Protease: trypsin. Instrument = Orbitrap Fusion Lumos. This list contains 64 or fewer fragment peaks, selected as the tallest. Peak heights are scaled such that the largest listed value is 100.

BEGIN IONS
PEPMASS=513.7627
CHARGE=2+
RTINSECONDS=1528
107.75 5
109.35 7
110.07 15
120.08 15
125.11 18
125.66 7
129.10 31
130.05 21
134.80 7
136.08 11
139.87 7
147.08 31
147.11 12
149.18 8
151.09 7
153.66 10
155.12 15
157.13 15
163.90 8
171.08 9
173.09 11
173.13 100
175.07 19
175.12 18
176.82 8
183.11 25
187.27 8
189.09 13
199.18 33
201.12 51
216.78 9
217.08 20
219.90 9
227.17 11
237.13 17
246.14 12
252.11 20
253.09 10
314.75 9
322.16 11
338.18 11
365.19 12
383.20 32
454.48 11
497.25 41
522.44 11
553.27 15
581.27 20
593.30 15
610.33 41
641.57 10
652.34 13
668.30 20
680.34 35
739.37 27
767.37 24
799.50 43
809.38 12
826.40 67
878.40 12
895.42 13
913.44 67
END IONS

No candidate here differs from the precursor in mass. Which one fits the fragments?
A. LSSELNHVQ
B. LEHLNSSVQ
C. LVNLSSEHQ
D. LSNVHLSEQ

A - LSSELNHVQ. The counts of b and y ions that match are 9 for A, 3 for B, 2 for C and 4 for D.

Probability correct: 99%
Fragment assignments: y1 at 147.08; y2 at 246.14; y3 at 383.20; y4 at 497.25; y5 at 610.33; y6 at 739.37; y7 at 826.40; y8 at 913.44; b2 at 201.12; y1-NH3 at 130.05; y3-H2O at 365.19; y5-NH3 at 593.30; y7-NH3 at 809.38; y8-H2O at 895.42; b2-H2O at 183.11; a2 at 173.13; int(SS) at 175.07; int(SE-CO) at 189.09; int(SE) at 217.08; int(HV) at 237.13; int(NH) at 252.11; Imm-H at 110.07